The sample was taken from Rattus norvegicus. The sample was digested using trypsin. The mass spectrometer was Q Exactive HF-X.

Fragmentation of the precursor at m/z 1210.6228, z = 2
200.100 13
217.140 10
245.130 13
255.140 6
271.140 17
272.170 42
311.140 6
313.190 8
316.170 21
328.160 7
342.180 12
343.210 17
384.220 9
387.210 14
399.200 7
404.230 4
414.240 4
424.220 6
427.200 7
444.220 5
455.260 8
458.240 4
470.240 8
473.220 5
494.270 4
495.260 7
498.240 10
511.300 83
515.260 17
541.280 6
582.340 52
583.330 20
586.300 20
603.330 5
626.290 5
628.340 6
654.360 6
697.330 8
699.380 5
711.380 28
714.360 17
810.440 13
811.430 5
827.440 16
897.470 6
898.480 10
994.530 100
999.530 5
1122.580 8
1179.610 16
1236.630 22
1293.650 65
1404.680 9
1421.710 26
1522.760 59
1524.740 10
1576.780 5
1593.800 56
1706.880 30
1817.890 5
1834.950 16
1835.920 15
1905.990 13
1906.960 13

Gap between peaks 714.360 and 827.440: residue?
The spacing of 113.080 matches leucine or isoleucine (L/I), whose residue mass is 113.084.

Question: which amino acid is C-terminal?
That is arginine (R).

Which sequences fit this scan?
MLAAQAQLATQGGGQPSVEAPAAPR
Probability correct: 0.99

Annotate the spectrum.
{"y10": 994.530, "y5": 511.300, "y14": 1293.650, "y16": 1522.760, "y17": 1593.800, "y6": 582.340, "y2": 272.170, "y18": 1706.880, "y7": 711.380, "y15": 1421.710, "y13": 1236.630, "b3": 316.170, "b6": 586.300, "y3": 343.210, "b7": 714.360, "b5": 515.260, "int AAQ": 271.140, "y12": 1179.610, "y19": 1834.950, "b8": 827.440, "b4": 387.210, "y20": 1905.990, "b2": 245.130, "y8": 810.440, "b9": 898.480, "a2": 217.140, "b5-17": 498.240, "y15-17": 1404.680, "b7-17": 697.330, "y11": 1122.580, "int AQAQ": 399.200, "int QAQ": 328.160, "y9": 897.470, "y17-17": 1576.780, "y19-17": 1817.890, "b10": 999.530, "y4": 414.240, "y5-17": 494.270}